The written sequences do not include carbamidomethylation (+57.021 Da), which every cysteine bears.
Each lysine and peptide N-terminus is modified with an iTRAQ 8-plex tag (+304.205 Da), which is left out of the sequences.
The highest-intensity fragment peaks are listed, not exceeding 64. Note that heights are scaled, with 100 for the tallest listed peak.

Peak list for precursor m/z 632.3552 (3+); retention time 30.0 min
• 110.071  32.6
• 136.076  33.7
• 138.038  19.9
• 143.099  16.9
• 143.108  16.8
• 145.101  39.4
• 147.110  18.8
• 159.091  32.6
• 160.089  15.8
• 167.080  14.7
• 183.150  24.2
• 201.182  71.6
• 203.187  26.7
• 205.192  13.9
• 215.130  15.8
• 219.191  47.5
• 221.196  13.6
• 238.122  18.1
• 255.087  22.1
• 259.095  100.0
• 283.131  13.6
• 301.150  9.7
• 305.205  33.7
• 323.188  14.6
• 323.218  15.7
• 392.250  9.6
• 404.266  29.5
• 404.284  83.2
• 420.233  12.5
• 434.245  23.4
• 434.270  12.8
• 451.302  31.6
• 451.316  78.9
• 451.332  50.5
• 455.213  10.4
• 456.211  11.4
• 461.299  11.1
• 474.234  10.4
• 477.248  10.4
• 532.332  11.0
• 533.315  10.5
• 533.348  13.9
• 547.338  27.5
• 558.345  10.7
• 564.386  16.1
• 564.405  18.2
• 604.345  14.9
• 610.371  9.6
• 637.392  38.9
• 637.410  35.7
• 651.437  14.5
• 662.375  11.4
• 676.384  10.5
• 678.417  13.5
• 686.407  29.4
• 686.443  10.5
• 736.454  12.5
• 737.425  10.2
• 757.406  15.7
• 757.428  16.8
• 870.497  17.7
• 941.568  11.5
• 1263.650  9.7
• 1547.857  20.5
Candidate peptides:
- VPGQPSAFAVWK: 0.99
PTMs: only the fixed ones
Chemical formula: C76[13C]14H139N21[15N]2O21
Calculated mass: 1894.0926 Da
Error: -25.8 ppm
Protein: Histone-lysine N-methyltransferase (Ahy_A10g047058, A0A445B1D4)
Species: Arachis hypogaea
Fragment annotation: y1 = 451.316 | y2 = 637.392 | y3 = 736.454 | y4^2 = 404.266 | b1 = 404.284 | b3 = 558.345 | b4 = 686.407 | b6 = 870.497 | b7 = 941.568 | y11-H2O^2 = 737.425 | int PSAFA = 474.234 | imm(W) = 159.091

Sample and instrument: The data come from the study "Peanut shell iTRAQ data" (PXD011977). Sampled organism(s): Arachis hypogaea. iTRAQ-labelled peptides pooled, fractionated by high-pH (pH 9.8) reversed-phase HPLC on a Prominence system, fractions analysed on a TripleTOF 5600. Sample details: run type: fraction series; material: shell; extract: high-pH reversed-phase peptide fraction; itraq channels: mixed treatment conditions. The sample was digested using trypsin. The instrument was TripleTOF 5600.